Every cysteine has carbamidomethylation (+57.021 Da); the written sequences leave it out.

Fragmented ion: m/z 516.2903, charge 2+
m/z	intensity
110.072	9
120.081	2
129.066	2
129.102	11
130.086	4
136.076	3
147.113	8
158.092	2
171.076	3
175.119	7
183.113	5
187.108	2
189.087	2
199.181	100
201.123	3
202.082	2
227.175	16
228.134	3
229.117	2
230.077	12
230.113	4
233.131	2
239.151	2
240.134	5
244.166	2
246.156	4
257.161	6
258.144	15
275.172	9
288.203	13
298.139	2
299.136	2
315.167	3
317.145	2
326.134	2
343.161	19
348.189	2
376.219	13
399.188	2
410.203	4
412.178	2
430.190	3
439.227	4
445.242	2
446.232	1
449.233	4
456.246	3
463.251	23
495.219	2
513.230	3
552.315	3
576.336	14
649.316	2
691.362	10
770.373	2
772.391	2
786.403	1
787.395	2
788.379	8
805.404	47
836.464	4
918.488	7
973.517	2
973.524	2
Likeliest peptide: LINDISTQK - 99%
Mods: none
Monoisotopic mass: 1030.5659 Da
Explained intensity: 78%
Neutral mass: 1030.566 Da
Fragment assignments:
* 129.102 = y1-18
* 130.086 = y1-17
* 147.113 = y1
* 171.076 = ST-18 internal
* 183.113 = IS-18 internal
* 189.087 = ST internal
* 199.181 = a2
* 201.123 = IS internal
* 202.082 = ND-28 internal
* 227.175 = b2
* 228.134 = IN internal
* 229.117 = DI internal
* 230.077 = ND internal
* 230.113 = TQ internal
* 257.161 = y2-18
* 258.144 = y2-17
* 275.172 = y2
* 299.136 = STQ-18 internal
* 317.145 = STQ internal
* 343.161 = IND internal
* 376.219 = y3
* 430.190 = NDIS internal
* 445.242 = y4-18
* 456.246 = b4
* 463.251 = y4
* 576.336 = y5
* 691.362 = y6
* 787.395 = y7-18
* 788.379 = y7-17
* 805.404 = y7
* 918.488 = y8

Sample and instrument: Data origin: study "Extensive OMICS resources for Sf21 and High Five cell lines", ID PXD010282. The study covers Spodoptera frugiperda and Trichoplusia ni. Experimental condition: strain: Sf21; material: cells; extract: tryptic peptides, high pH reversed-phase prefractionated; method: MaxQuant Andromeda peak list, HCD FTMS. Proteolytic enzyme: trypsin. Fragment peaks have been charge-reduced to 1+ wherever their charge could be determined.